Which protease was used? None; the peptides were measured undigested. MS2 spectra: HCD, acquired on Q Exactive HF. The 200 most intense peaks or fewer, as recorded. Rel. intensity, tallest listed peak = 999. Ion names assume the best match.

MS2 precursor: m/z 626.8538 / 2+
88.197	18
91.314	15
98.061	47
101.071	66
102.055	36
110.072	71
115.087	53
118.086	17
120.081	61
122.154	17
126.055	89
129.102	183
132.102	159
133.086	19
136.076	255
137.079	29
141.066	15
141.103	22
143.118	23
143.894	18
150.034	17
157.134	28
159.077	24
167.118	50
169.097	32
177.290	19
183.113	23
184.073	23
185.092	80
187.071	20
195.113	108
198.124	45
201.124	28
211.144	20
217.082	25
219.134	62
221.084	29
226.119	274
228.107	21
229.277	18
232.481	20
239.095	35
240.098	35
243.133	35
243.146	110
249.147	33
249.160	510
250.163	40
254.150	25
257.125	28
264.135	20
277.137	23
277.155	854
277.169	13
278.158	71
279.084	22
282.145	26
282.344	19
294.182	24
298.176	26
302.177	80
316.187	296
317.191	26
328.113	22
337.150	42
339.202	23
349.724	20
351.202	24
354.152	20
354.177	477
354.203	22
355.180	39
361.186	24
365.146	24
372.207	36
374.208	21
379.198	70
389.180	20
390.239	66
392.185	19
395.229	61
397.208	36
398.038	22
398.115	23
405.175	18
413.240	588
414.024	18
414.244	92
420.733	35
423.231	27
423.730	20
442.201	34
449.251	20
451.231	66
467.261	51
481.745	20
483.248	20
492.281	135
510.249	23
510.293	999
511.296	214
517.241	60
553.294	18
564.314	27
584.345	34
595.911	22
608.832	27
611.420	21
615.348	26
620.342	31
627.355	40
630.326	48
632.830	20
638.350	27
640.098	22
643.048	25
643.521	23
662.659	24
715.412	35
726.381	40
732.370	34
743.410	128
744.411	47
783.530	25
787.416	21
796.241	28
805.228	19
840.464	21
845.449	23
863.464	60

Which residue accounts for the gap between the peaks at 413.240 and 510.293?
Here the gap is 97.053, a match for proline (P) with its residue mass of 97.053.

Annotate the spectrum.
Q immonium 101.071, y1 132.102, Y immonium 136.076, Y immonium M+1 137.079, int(PP-CO) 167.118, int(PS) 185.092, int(PP) 195.113, int(PQ-CO) 198.124, y2-H2O 201.124, int(LP) 211.144, y2 219.134, int(PQ) 226.119, a2 249.160, a2 M+1 250.163, int(QQ) 257.125, int(PPS-H2O) 264.135, b2 277.155, b2 M+1 278.158, int(PPS) 282.145, y3-H2O 298.176, y3 316.187, y3 M+1 317.191, int(LPQ) 339.202, int(PQQ) 354.177, int(PQQ) M+1 355.180, int(PPPS) 379.198, b3 390.239, y4-H2O 395.229, y4 413.240, y4 M+1 414.244, int(PQQP) 451.231, int(LPQQ) 467.261, y5-H2O 492.281, y5 510.293, y5 M+1 511.296, b5 615.348, y6-H2O 620.342, y6 638.350, a6 715.412, b6-NH3 726.381, b6 743.410, b6 M+1 744.411, b7 840.464, y8-H2O 845.449, y8 863.464

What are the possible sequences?
YLLPQQPPPSL (confident)

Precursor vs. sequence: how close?
With a calculated m/z of 626.8504, the error comes to +5.4 ppm.

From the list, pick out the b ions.
b2, b3, b5, b6 and b7.